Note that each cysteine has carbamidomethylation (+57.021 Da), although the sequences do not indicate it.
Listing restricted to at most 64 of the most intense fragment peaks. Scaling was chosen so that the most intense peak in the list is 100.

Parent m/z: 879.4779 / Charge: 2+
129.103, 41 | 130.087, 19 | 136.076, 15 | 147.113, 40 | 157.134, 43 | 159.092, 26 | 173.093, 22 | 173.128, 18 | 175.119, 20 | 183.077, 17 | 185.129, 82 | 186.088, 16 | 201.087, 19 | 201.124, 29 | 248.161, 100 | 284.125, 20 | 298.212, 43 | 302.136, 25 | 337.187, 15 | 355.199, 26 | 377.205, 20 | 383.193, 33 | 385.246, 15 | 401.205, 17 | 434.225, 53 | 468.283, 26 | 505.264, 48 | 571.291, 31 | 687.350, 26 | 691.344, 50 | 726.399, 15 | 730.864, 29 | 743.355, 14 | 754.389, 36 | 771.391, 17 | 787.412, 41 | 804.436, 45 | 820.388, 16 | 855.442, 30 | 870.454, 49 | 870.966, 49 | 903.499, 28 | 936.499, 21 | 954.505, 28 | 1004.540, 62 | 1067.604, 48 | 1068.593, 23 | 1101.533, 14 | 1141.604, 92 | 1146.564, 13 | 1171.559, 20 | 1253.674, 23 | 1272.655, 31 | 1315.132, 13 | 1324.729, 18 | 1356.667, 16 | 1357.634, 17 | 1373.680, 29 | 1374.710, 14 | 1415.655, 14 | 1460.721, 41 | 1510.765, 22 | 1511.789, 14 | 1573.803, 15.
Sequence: ALLSTMHTVLWAGETK (0.99)
PTMs: none
Theoretical neutral mass: 1756.9182 Da
Intensity explained: 76%
Backbone bonds with an ion: 14 of 15
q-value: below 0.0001
Labelled peaks:
  129.10 y1-H2O
  130.09 y1-NH3
  147.11 y1
  157.13 a2
  159.09 Imm-W
  173.13 internal LS-CO
  185.13 b2
  201.12 internal LS
  248.16 y2
  298.21 b3
  377.21 y3
  385.25 b4
  434.23 y4
  468.28 b5-H2O
  505.26 y5
  687.35 y12²⁺
  691.34 y6
  726.40 a7
  730.86 y13²⁺
  754.39 b7
  787.41 y14²⁺
  804.44 y7
  855.44 b8
  870.45 prec-H2O²⁺
  870.97 prec-NH3²⁺
  903.50 y8
  936.50 b9-H2O
  954.51 b9
  1004.54 y9
  1067.60 b10
  1141.60 y10
  1253.67 b11
  1272.66 y11
  1324.73 b12
  1356.67 y12-NH3
  1373.68 y12
  1460.72 y13
  1510.77 b14
  1573.80 y14

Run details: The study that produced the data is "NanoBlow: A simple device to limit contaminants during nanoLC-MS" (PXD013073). The sample under study is from Mus musculus. Protease: trypsin. Spectra from Q Exactive, fragmentation method HCD.